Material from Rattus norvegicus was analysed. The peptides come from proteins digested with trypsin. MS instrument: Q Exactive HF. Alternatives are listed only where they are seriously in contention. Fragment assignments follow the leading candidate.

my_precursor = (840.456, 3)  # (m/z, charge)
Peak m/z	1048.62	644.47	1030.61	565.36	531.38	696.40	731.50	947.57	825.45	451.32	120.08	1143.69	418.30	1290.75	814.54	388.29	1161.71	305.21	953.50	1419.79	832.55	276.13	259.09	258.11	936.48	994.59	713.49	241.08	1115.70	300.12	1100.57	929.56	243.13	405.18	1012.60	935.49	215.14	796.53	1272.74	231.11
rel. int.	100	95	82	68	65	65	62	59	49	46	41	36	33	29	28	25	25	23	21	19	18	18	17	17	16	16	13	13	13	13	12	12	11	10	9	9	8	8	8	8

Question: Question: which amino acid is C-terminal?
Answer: Lysine, written K.

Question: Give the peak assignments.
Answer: 451.32 is y1; 565.36 is y2; 696.40 is y3; 825.45 is y4; 953.50 is y5; 1100.57 is y6; 418.30 is b1; 531.38 is b2; 644.47 is b3; 731.50 is b4; 832.55 is b5; 947.57 is b6; 1048.62 is b7; 1161.71 is b8; 1290.75 is b9; 1419.79 is b10; 935.49 is y5-H2O; 936.48 is y5-NH3; 713.49 is b4-H2O; 814.54 is b5-H2O; 929.56 is b6-H2O; 1030.61 is b7-H2O; 1143.69 is b8-H2O; 1272.74 is b9-H2O; 215.14 is internal-TL; 241.08 is internal-EE-H2O; 243.13 is internal-LE; 258.11 is internal-QE; 259.09 is internal-EE; 276.13 is internal-FQ; 405.18 is internal-EFQ; 120.08 is imm F; 305.21 is tag ion

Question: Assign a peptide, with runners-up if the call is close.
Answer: (+304.21)-LILSTDTLEEFQEMNK(+304.21) (almost certain, 99%)

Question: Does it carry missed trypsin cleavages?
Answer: No site was missed.

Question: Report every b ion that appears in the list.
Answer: b1, b2, b3, b4, b5, b6, b7, b8, b9 and b10.